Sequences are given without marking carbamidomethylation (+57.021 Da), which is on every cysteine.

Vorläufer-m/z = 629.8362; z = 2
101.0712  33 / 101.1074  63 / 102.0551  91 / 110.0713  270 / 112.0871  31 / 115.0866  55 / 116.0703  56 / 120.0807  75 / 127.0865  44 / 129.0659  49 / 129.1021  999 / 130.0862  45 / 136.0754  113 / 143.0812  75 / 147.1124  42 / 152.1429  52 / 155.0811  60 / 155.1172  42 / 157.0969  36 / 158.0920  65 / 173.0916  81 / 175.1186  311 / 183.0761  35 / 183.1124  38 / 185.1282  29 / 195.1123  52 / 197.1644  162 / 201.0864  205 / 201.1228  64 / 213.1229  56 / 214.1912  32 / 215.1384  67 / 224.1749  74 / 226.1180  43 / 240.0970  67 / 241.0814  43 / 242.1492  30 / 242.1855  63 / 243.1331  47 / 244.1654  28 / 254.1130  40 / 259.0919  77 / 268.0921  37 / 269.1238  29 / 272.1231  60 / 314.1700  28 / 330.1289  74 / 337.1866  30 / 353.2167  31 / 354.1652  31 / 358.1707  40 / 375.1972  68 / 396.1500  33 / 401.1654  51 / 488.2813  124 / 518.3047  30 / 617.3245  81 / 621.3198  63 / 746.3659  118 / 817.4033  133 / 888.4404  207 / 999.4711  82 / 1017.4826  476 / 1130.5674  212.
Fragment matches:
* 175.1186 = y1 +R
* 375.1972 = y3 +AE
* 488.2813 = y4 +I
* 617.3245 = y5 +E
* 746.3659 = y6 +E
* 817.4033 = y7 +A
* 888.4404 = y8 +A
* 1017.4826 = y9 +E
* 1130.5674 = y10 +I
* 242.1855 = b2 +KI
* 158.0920 = y1-NH3
* 358.1707 = y3-NH3
* 999.4711 = y9-H2O
* 224.1749 = b2-H2O
* 353.2167 = b3-H2O
* 101.1074 = a1
* 214.1912 = a2
* 621.3198 = precursor-NH3 2+
* 254.1130 = internal-EAA-H2O
* 272.1231 = internal-EAA
* 314.1700 = internal-IEA
* 330.1289 = internal-AEE
* 401.1654 = internal-EAAE
* 102.0551 = Imm-E
* 112.0871 = Imm-R-NH3
Shortlist:
* KIEAAEEIAER | 99%
Modifications: none
Chemical formula: C53H91N15O20
Theoretical neutral mass: 1257.6565 Da
Cleavages seen: 9 of 10
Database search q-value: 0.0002

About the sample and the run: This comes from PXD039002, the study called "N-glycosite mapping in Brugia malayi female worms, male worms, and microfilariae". The sample originates from Brugia malayi. Experimental condition: material: microfilariae; time: microfilariae; treatment: PNGase F deglycosylation in 18O water; extract: total tryptic peptides (no enrichment). The proteins were cleaved with trypsin. Note that the data were acquired on Q Exactive with HCD fragmentation.